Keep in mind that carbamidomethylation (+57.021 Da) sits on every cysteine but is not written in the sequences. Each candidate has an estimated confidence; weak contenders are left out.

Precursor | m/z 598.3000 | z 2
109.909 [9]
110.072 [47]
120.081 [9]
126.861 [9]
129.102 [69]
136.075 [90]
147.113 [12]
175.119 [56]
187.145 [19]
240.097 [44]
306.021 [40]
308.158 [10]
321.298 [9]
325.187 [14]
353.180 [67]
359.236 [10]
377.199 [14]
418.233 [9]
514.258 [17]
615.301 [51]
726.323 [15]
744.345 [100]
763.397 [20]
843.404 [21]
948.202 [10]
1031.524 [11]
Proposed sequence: (pyro)-QQLVETHMAR (very high, 99%)
Theoretical neutral mass: 1194.5815 Da
Mass error: +3.3 ppm
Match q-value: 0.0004
Organism: Homo sapiens
Precursor neutral mass: 1194.585 Da
Residues whose order the peaks leave open: Q1-Q2, M8-A9
Assigned peaks: y1 at 175.119, y3 at 377.199, y4 at 514.258, y5 at 615.301, y5 2+ at 308.158, y6 at 744.345, y7 at 843.404, b2 at 240.097, b3 at 353.180, y6-H2O at 726.323, a3 at 325.187, H immonium at 110.072

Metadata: Sample species: Homo sapiens. The sample: run type: fraction series; material: kidney cortex biopsy, pooled; fraction: gel slice 07. Proteins were proteolysed with trypsin. Instrument: Q Exactive HF.